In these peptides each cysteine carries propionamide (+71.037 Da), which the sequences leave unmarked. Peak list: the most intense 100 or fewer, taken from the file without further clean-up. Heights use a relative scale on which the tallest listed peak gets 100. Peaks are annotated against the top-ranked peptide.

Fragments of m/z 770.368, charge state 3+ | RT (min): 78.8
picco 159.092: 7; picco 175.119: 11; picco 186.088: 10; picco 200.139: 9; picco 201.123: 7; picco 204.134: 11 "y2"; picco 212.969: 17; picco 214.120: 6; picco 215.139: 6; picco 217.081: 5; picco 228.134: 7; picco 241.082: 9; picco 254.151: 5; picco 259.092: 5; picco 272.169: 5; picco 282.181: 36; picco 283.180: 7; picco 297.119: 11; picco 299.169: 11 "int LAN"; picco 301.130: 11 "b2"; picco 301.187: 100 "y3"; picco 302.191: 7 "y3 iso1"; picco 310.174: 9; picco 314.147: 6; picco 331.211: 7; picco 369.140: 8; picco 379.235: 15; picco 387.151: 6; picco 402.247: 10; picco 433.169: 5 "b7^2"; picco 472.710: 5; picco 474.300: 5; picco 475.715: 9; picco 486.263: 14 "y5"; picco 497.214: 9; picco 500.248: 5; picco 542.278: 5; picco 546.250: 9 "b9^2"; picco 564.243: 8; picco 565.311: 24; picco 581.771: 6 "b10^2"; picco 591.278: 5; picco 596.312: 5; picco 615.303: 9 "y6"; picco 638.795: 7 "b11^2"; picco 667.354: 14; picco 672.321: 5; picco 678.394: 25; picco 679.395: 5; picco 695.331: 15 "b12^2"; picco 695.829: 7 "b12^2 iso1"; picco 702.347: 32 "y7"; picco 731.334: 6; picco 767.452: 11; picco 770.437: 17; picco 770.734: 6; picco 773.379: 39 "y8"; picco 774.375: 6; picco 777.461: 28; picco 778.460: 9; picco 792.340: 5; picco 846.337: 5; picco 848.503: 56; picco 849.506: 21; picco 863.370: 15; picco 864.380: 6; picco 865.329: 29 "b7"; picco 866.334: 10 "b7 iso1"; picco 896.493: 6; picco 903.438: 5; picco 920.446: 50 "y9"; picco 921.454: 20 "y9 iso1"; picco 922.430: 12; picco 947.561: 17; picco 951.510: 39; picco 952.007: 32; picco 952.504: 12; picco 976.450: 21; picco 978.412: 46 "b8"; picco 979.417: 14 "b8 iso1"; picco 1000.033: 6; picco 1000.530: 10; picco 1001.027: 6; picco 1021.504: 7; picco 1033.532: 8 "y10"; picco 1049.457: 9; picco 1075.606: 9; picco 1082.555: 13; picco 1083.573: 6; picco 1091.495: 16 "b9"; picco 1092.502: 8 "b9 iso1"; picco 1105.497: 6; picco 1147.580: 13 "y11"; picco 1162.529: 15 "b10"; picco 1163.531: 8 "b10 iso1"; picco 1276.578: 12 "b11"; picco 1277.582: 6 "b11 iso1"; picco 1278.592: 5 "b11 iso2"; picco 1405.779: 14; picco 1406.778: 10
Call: YHDFGCALLANLFASEGQPGK
Probability: 0.90
Molecular formula: C104H153N27O31S
Monoisotopic mass: 2308.0947 Da
Share of listed intensity explained: 41%
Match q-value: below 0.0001
Precursor neutral mass: 2308.082 Da

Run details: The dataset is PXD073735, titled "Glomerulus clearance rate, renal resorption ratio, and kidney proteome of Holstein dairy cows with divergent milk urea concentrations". Derived from Bos taurus. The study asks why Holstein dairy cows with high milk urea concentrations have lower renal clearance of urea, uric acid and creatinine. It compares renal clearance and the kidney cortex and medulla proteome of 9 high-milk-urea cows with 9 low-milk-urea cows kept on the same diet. The sample: strain: German Holstein; material: kidney cortex and medulla; medium: total mixed ration, 15% crude protein. Cleaved with trypsin. Which instrument? Q Exactive HF.